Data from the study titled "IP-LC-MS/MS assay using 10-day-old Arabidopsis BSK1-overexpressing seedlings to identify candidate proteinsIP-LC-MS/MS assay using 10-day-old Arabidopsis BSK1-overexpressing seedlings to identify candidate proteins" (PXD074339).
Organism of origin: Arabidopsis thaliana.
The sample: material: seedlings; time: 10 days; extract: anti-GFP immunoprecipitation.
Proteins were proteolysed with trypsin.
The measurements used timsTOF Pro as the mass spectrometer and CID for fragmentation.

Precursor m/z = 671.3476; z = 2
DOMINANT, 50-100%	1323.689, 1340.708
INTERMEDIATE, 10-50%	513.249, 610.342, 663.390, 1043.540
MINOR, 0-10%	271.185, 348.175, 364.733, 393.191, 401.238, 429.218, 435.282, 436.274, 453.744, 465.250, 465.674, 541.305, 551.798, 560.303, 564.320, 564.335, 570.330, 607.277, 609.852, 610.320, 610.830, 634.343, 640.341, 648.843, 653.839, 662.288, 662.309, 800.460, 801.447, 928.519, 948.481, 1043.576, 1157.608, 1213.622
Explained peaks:
663.390 → y5
1043.540 → y9
662.288 → b6-NH3
564.320 → y4
Top candidate: (+57.02)-QLDGAHVEFLR
Assignment confidence: 30%
Neutral mass: 1340.681 Da